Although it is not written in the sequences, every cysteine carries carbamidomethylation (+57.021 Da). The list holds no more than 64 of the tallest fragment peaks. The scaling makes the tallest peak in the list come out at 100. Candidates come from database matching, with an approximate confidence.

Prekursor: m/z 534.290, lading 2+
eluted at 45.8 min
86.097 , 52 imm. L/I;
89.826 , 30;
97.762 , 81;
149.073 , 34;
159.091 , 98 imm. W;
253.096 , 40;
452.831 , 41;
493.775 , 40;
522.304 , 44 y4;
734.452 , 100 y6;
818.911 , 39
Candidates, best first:
* WM[+15.9949]VIVFTR (90%)
Calculated mass: 1066.5634 Da | Bond coverage: 2 of 7 | Observed mass: 1066.565 Da | Order not shown by the fragments: W1-M2, V3-I4, V5-R8

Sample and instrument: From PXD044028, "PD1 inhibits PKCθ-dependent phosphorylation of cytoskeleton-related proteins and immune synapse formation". The sample comes from Homo sapiens. Experimental condition: material: primary CD4 T cells; extract: anti-PKCθ immunoprecipitation. Digest: trypsin.